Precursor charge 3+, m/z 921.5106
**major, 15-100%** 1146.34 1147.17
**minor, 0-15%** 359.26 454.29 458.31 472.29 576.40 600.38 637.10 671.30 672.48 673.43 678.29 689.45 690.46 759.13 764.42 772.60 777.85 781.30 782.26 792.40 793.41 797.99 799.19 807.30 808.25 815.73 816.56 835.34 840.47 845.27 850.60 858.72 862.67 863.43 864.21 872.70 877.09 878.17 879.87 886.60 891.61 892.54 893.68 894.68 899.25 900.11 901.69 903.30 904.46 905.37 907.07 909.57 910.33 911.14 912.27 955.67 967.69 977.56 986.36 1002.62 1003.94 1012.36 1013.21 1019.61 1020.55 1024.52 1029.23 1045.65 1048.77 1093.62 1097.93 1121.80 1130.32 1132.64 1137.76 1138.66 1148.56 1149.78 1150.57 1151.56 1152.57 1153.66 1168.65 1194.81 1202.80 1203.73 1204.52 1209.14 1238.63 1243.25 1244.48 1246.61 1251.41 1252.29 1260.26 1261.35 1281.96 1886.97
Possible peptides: {"ISSAIPVAPTHVLTENIQVNGYTLPK": "99%"}
PTMs: none
Formula: C125H204N32O38
Monoisotopic mass: 2761.5014 Da
Mass error: +3.1 ppm
Matched intensity: 38%
Backbone bonds with an ion: 7 of 25
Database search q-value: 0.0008
From protein: Cytochrome P450 2D4 (CGI_10016425, K1PX91)
Location: 337-362
Organism: Magallana gigas
Neutral mass: 2761.510 Da
Identified fragments: {"b5": 472.29, "y7": 792.40, "y7 isotope": 793.41, "b17++": 872.70, "y8": 891.61, "y8 isotope": 892.54, "a10": 909.57, "y9": 1019.61, "y9 isotope": 1020.55, "y21++": 1146.34, "y22++": 1202.80, "b23++": 1203.73, "b24++": 1260.26}

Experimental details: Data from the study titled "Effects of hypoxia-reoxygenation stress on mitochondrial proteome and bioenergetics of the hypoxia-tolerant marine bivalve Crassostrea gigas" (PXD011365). The sample comes from Magallana gigas. Digested with trypsin. MS2 resolution: low (0.5 m/z tolerance).